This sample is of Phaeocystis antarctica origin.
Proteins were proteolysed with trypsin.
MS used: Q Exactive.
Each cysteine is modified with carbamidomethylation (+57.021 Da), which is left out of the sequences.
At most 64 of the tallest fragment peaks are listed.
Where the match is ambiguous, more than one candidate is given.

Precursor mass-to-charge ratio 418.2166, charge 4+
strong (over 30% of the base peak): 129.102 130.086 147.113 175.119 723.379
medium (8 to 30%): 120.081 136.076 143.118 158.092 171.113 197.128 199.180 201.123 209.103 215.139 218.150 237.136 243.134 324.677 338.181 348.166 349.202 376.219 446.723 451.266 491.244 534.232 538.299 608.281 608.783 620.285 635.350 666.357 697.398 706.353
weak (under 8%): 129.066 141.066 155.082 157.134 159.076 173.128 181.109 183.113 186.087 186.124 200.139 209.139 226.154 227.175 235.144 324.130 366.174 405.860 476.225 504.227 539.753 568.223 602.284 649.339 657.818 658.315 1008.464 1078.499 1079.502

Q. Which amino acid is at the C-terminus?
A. Lysine (K).

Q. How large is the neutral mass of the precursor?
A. 1668.837 Da, found by subtracting 1.00728 from the m/z and multiplying the difference by 4.

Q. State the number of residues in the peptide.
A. A total of 16 residues.

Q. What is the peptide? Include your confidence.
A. LLEVHADSGKEDTGAK
Match probability: 99%

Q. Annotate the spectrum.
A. 129.102 y1-H2O, 130.086 y1-NH3, 147.113 y1, 199.180 a2, 200.139 y2-H2O, 201.123 y2-NH3, 218.150 y2, 227.175 b2, 324.130 internal HAD, 348.166 internal EVH-H2O, 366.174 internal EVH, 376.219 y4, 405.860 y12+++, 446.723 y9++, 491.244 y5, 539.753 y11++, 602.284 y6-H2O, 608.281 y12++, 608.783 y12++ M+1, 620.285 y6, 657.818 y13++, 658.315 y13++ M+1, 1078.499 y11, 1079.502 y11 M+1

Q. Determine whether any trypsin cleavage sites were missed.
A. 1 skipped, after K10.

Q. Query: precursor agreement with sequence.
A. By calculation the m/z is 418.2152, which means an error of +3.2 ppm.

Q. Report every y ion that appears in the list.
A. y1, y2, y4, y5, y6, y9, y11, y12 and y13.

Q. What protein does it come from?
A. Small ribosomal subunit protein eS1 (PANT1444_LOCUS15629, A0A7S0HQA3), residues 228 to 243.